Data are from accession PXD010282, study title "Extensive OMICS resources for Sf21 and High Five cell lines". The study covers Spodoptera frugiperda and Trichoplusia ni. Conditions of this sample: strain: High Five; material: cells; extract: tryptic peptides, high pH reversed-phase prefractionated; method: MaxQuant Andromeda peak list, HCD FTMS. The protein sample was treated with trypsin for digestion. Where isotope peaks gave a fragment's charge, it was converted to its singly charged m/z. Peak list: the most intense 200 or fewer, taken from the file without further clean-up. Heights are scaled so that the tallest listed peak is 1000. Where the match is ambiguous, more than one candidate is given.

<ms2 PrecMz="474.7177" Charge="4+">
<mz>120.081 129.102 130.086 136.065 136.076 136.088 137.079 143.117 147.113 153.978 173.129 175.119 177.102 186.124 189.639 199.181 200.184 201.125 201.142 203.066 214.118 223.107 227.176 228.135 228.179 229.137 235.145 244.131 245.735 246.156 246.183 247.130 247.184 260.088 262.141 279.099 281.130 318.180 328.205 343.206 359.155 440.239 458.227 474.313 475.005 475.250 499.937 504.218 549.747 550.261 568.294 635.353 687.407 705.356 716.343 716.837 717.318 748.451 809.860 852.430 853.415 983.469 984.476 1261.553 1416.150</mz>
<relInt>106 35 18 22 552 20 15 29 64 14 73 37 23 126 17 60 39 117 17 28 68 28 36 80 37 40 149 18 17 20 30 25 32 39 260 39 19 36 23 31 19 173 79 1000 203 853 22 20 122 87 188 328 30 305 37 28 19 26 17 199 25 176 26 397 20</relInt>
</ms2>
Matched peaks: 120.081 is Imm-F, 136.076 is Imm-Y, 137.079 is Imm-Y iso1, 175.119 is y1, 203.066 is int(SD), 235.145 is a2, 246.156 is y2, 260.088 is int(SDG), 279.099 is int(YD), 440.239 is y4, 504.218 is b5-H2O, 549.747 is y9²⁺, 568.294 is y5, 705.356 is y6, 716.343 is y12²⁺, 852.430 is y7, 983.469 is y8, 984.476 is y8 iso1, 1261.553 is y10
Interpretation: VYSDGIYDMFHQGHAR
Probability correct: 0.99
Modified residues: none; Calculated mass: 1894.8421 Da; Error: -0.2 ppm; Matched intensity: 38%; Bonds covered: 10 of 15; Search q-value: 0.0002